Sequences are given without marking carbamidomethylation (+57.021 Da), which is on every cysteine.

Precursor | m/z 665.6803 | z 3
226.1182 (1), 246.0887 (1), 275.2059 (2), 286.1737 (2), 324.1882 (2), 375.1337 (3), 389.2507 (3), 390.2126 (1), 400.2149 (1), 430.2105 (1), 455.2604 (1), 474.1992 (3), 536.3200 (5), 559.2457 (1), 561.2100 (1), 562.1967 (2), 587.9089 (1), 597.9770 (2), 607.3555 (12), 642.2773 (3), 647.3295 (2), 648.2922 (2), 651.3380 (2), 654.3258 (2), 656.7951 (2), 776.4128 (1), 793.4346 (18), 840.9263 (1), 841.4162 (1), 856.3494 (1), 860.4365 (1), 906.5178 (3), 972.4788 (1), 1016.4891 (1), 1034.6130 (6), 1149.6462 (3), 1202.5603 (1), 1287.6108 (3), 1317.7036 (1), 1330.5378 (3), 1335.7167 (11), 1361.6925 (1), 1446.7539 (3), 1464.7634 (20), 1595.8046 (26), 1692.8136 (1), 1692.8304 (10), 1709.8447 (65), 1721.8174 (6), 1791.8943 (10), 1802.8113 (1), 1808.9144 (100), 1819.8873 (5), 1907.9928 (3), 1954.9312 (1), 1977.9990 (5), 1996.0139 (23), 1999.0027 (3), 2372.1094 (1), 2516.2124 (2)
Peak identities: 1808.9144 = y14+ | 1709.8447 = y13+ | 1595.8046 = y12+ | 1464.7634 = y11+ | 793.4346 = y6+ | 607.3555 = y5+ | 1335.7167 = y10+ | 1791.8943 = y14-NH3+ | 1034.6130 = y8+ | 536.3200 = y4+ | 1446.7539 = y11-H2O+ | 375.1337 = int. NME | 1907.9928 = y15+ | 474.1992 = int. VNME | 906.5178 = y7+ | 1149.6462 = y9+ | 389.2507 = y3+ | 275.2059 = y2+ | 562.1967 = int. MEWD | 286.1737 = b3+ | 246.0887 = int. NM | 400.2149 = b4+ | 1317.7036 = y10-H2O+ | 1692.8136 = y13-NH3+ | 430.2105 = int. WDK | 390.2126 = int. FNK | 776.4128 = y6-NH3+ | 561.2100 = int. NMEW
Putative peptide: SVVNMEWDKIWAFNKK
Posterior probability: 99%
Chemical formula: C93H139N23O24S
Error: +5.3 ppm
Bond coverage: 14 of 15
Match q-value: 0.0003
From protein: Bifunctional glutamate/proline--tRNA ligase (EPRS1, P07814)
Species: Homo sapiens

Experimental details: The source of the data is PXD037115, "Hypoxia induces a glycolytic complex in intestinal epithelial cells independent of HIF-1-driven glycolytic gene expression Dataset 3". Derived from Homo sapiens. Sample conditions: strain: Caco-2; material: cells. The protease here was trypsin. For these measurements the instrument was Q Exactive. Multiply charged fragments may be listed at their singly charged m/z, since the data were charge-deconvoluted.